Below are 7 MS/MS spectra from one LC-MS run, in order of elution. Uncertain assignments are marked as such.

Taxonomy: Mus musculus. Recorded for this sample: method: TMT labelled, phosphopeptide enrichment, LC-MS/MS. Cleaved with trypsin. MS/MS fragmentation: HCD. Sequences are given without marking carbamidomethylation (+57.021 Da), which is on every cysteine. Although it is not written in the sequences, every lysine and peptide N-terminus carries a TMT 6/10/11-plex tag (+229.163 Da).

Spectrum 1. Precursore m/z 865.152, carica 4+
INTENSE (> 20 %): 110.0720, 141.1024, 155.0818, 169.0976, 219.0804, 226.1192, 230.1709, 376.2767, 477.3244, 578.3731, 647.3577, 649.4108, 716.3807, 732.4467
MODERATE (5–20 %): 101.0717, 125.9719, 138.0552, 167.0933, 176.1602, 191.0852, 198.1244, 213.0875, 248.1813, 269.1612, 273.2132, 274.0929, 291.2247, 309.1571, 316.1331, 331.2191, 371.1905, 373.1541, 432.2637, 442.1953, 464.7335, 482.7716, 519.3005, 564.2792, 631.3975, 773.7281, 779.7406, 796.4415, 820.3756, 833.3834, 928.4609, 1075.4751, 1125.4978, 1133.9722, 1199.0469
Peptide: TTSQS[Phospho]PDAQASCGHPQTDSVAGPAM[Oxidation]ATTK via the M+1 peak
Estimated confidence: 75%
Runners-up: TTSQS[Phospho]PDAQASCGHPQ[Deamidated]TDSVAGPAM[Oxidation]ATTK (prob. 10%)
Ion assignments (best match):
101.0717: Imm-Q
110.0720: Imm-H
141.1024: internal PA-28
155.0818: internal GP
169.0976: internal PA
191.0852: internal AM[Oxidation]-28
198.1244: internal PQ-28
213.0875: internal PD
219.0804: internal AM[Oxidation]
226.1192: internal PQ
230.1709: intact tag
316.1331: internal PAM[Oxidation]
331.2191: b1
373.1541: internal GPAM[Oxidation]
376.2767: y1
432.2637: b2
442.1953: internal PQTD
477.3244: y2
482.7716: y7^2+
519.3005: b3
578.3731: y3
631.3975: y4-18
647.3577: b4
649.4108: y4
716.3807: b5-98
732.4467: y5-64
796.4415: y5
820.3756: b14-98^2+
928.4609: b7-98

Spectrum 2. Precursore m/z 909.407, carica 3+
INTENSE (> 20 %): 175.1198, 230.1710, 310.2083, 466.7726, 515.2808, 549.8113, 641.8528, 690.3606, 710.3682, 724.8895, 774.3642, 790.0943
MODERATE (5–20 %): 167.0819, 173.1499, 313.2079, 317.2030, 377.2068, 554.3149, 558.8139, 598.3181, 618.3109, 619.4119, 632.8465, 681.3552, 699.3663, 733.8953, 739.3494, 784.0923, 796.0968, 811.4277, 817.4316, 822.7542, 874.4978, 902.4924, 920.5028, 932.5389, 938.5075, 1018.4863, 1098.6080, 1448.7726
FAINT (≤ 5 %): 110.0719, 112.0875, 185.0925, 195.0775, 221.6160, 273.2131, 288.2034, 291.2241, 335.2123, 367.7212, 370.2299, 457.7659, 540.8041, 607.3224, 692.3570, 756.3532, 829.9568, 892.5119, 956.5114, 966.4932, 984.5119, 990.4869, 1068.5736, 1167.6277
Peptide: M[Oxidation]GPSSS[Phospho]PIPS[Phospho]PSPS[Phospho]PTDSKR
Estimated confidence: 40%
Runners-up: M[Oxidation]GPSS[Phospho]SPIPS[Phospho]PSPS[Phospho]PTDSKR (prob. 15%); M[Oxidation]GPSSS[Phospho]PIPS[Phospho]PS[Phospho]PSPTDSKR (prob. 10%)
Ion assignments (best match):
112.0875: Imm-R-17
175.1198: y1
230.1710: intact tag
310.2083: y3^2+
367.7212: y4^2+
370.2299: b2-64
377.2068: b1
457.7659: y6-18^2+
466.7726: y6^2+
549.8113: y8-98^2+
554.3149: b4-64
618.3109: b4
619.4119: y3
641.8528: y10-98^2+
774.3642: b6-98
932.5389: y6
984.5119: b8-98
1018.4863: b8-64
1098.6080: y8-98

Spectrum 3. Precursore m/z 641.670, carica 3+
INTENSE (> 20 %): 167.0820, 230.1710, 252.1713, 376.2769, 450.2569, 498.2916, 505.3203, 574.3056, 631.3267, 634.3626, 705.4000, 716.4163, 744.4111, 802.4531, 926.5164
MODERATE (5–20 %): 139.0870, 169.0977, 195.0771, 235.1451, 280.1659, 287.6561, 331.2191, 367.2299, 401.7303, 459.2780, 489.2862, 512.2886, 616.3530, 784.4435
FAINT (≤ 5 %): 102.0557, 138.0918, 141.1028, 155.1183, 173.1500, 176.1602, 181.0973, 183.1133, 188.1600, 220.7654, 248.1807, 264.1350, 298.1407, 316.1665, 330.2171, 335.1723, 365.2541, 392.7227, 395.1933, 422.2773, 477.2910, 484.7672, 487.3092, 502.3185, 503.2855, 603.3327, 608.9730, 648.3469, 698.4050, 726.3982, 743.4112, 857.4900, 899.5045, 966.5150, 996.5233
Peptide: TQN[Deamidated]GLLS[Phospho]PPAEEK
Estimated confidence: 90%
Formula: C75[13C]8H138N17[15N]2O30P
Explained intensity: 66%
Order not shown by the fragments: none
Ion assignments:
102.0557: Imm-E
141.1028: internal PA-28
169.0977: internal PA
230.1710: intact tag
298.1407: internal PAE
331.2191: b1
376.2769: y1
392.7227: y5-18^2+
395.1933: internal PPAE
401.7303: y5^2+
450.2569: y6^2+
459.2780: b2
484.7672: y7-98^2+
487.3092: y2-18
505.3203: y2
574.3056: b3
603.3327: a4
616.3530: y3-18
631.3267: b4
634.3626: y3
705.4000: y4
716.4163: a5
726.3982: b5-18
744.4111: b5
784.4435: y5-18
802.4531: y5
857.4900: b6
899.5045: y6
926.5164: b7-98

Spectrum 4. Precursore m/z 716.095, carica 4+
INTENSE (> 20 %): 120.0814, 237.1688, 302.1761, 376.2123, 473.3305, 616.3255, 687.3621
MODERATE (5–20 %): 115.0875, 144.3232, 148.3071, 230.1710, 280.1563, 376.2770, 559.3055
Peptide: NSGAGAS[Phospho]GGSGSGEN[Deamidated]GRVVSQDFPK
Estimated confidence: 20%
Runners-up: NSGAGASGGSGSGENGRVVS[Phospho]QDFPK via the M+1 peak (prob. 10%); NSGAGASGGS[Phospho]GSGENGRVVSQDFPK via the M+1 peak (prob. 10%); NSGAGASGGSGS[Phospho]GENGRVVSQDFPK via the M+1 peak (prob. 10%)
Ion assignments (best match):
120.0814: Imm-F
230.1710: intact tag
237.1688: y2^2+
376.2770: y1
473.3305: y2
559.3055: b4
616.3255: b5
687.3621: b6

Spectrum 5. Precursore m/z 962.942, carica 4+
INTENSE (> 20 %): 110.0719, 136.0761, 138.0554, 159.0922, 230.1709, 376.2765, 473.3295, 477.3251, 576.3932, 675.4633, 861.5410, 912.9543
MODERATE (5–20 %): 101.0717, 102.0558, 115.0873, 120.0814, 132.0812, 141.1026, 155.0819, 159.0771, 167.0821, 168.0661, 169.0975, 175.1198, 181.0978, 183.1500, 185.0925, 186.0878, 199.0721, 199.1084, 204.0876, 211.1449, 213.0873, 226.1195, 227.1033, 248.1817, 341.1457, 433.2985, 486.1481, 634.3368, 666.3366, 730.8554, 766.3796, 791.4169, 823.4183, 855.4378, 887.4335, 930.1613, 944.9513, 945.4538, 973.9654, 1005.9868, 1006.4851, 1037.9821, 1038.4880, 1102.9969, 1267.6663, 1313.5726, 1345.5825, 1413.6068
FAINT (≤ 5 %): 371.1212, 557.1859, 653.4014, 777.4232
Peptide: M[Oxidation]GPFVERGPDEAIEDGEEGS[Phospho]EDDAEWVVTK via the M+1 peak
Estimated confidence: 90%
Formula: C156[13C]8H250N37[15N]2O63PS
Explained intensity: 57%
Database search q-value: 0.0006
Order not shown by the fragments: M1-V5, E6-D10, I13-E14, G16-E17, E18-E25
Ion assignments:
102.0558: Imm-E
120.0814: Imm-F
155.0819: internal GP
159.0922: Imm-W
185.0925: internal PD-28
213.0873: internal PD
230.1709: intact tag
376.2765: y1
477.3251: y2
576.3932: y3
666.3366: b10^2+
675.4633: y4
730.8554: b11^2+
766.3796: b12^2+
777.4232: b5
861.5410: y5
887.4335: b14^2+
944.9513: b15^2+
945.4538: b15^2+ iso1
1037.9821: b17^2+
1038.4880: b17^2+ iso1
1267.6663: b10-64

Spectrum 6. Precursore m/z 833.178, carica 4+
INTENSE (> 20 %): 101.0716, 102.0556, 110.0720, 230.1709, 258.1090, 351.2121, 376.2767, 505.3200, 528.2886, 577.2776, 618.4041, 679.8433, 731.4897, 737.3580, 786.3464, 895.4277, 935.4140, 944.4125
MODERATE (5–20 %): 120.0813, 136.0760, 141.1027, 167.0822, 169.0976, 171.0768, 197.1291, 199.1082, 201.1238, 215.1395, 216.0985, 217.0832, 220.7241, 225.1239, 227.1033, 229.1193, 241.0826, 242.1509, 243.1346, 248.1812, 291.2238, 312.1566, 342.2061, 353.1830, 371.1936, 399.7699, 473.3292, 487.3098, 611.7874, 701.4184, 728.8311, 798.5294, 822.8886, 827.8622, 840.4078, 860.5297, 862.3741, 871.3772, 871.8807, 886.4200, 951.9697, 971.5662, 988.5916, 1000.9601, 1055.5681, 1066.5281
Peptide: RLSN[Deamidated]GS[Phospho]IDSTDDTSQIVELQELLEK
Estimated confidence: 90%
Formula: C132[13C]8H236N33[15N]2O55P
Explained intensity: 77%
Order not shown by the fragments: R1-N4, G5-D8, S9-D11, T13-Q15, V17-L19
Ion assignments:
101.0716: Imm-Q
102.0556: Imm-E
201.1238: internal LS
215.1395: internal EL-28
216.0985: internal SQ
217.0832: internal TD
225.1239: internal EL-18
229.1193: internal ID
230.1709: intact tag
242.1509: internal QI
243.1346: internal EL
258.1090: internal QE
342.2061: b4-18^2+
351.2121: b4^2+
353.1830: internal ELQ-18
371.1936: internal ELQ
376.2767: y1
487.3098: y2-18
505.3200: y2
528.2886: b8-98^2+
577.2776: b8^2+
611.7874: b9-18^2+
618.4041: y3
679.8433: b11-98^2+
701.4184: b4
728.8311: b11^2+
731.4897: y4
737.3580: b12-98^2+
786.3464: b12^2+
827.8622: b13-18^2+
860.5297: y5
871.3772: b14-18^2+
871.8807: b14-17^2+
895.4277: b15-98^2+
935.4140: b15-18^2+
944.4125: b15^2+
951.9697: b16-98^2+
971.5662: y6-17
988.5916: y6
1000.9601: b16^2+
1055.5681: b8-98

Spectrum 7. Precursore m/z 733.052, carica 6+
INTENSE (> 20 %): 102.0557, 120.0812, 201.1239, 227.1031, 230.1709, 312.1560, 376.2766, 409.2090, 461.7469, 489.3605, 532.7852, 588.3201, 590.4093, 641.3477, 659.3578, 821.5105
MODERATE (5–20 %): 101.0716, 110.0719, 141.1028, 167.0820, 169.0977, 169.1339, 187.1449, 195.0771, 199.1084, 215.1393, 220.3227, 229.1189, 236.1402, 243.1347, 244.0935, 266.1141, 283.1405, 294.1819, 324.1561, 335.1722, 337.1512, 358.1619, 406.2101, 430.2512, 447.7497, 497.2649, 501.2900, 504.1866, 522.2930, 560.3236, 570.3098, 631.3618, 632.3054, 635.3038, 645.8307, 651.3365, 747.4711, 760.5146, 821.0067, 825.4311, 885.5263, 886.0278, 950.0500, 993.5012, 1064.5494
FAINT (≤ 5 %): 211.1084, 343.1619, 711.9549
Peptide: EAASAPS[Phospho]PAAPEPPVDIEVQDLEEFALRPAPQGITIK via the M+1 peak
Estimated confidence: 80%
Runners-up: EAASAPS[Phospho]PAAPEPPVDIEVQ[Deamidated]DLEEFALRPAPQGITIK (prob. 10%)
Ion assignments (best match):
101.0716: Imm-Q
102.0557: Imm-E
120.0812: Imm-F
141.1028: internal AP-28
169.0977: internal AP
187.1449: internal IT-28
199.1084: internal PE-28
201.1239: internal DI-28
215.1393: internal IT
227.1031: internal PE
229.1189: internal DI
230.1709: intact tag
243.1347: internal IE
244.0935: internal QD
283.1405: internal PQG
294.1819: internal PPV
312.1560: internal PVD
324.1561: internal PEP
343.1619: internal VQD
358.1619: internal DIE
376.2766: y1
409.2090: internal PPVD
430.2512: b2
489.3605: y2
501.2900: b3
504.1866: internal PS[Phospho]PAA
522.2930: internal PPVDI
560.3236: a4
570.3098: b4-18
588.3201: b4
590.4093: y3
631.3618: a5
635.3038: internal PEPPVD
641.3477: b5-18
651.3365: internal PPVDIE
659.3578: b5
711.9549: y11^2+
747.4711: y12^2+
760.5146: y5
821.0067: y13^2+
821.5105: y13^2+ iso1
825.4311: b7-98
885.5263: y14^2+
886.0278: y14^2+ iso1
950.0500: y15^2+